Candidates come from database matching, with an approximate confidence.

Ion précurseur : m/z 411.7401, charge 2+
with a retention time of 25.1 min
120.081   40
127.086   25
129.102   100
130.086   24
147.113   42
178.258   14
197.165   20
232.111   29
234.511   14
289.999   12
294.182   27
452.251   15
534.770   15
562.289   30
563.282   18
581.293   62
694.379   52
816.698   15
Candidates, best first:
#1 KIESAFK (confidence 0.99)
PTMs: none | Backbone bonds with an ion: 5 of 6 | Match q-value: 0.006 | Order taken from the database: S4-A5
Explained peaks: 120.08: immonium F, 129.10: y1-18, 130.09: y1-17, 147.11: y1, 294.18: y2, 452.25: y4, 563.28: y5-18, 581.29: y5, 694.38: y6

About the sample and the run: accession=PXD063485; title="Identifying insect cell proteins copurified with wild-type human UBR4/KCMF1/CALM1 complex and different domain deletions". Sample species: Trichoplusia ni. Sample conditions: strain: High Five cells; material: purified recombinant human UBR4/KCMF1/CALM1 complex with copurified insect proteins; extract: HisTrap affinity and size-exclusion purification. Cleaved with trypsin. Setup: Orbitrap Exploris 480, HCD.